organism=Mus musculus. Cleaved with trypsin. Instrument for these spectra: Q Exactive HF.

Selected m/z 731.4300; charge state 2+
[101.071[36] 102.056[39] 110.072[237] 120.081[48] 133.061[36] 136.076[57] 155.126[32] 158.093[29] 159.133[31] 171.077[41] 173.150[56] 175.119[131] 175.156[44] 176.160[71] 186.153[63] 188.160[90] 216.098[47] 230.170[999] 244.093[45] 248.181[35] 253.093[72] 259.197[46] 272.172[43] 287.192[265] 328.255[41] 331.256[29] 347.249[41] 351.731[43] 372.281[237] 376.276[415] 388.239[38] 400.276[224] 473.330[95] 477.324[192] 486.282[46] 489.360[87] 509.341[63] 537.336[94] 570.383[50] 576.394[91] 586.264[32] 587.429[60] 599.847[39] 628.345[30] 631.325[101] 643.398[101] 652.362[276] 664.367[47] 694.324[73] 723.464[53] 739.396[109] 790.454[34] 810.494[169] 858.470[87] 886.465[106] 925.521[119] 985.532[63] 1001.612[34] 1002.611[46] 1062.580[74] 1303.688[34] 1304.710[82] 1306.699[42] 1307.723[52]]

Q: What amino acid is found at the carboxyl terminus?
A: Lysine (K)

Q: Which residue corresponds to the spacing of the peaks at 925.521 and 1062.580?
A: gap=137.059; residue=histidine (H); residue mass=137.059

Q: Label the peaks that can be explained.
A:
- 376.276: y1
- 477.324: y2
- 576.394: y3
- 723.464: y4
- 810.494: y5
- 925.521: y6
- 1062.580: y7
- 287.192: b1
- 400.276: b2
- 537.336: b3
- 652.362: b4
- 739.396: b5
- 886.465: b6
- 985.532: b7
- 259.197: a1
- 372.281: a2
- 509.341: a3
- 858.470: a6
- 253.093: internal HD
- 110.072: imm H
- 120.081: imm F
- 230.170: cleaved tag

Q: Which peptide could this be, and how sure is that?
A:
- (+229.16)-GIHDSFVTK(+229.16) [almost certain, 99%]

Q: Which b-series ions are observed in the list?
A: b1, b2, b3, b4, b5, b6 and b7.

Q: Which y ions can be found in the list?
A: y1, y2, y3, y4, y5, y6 and y7.

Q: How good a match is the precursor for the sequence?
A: The error is +4.2 ppm, given a calculated m/z of 731.4269.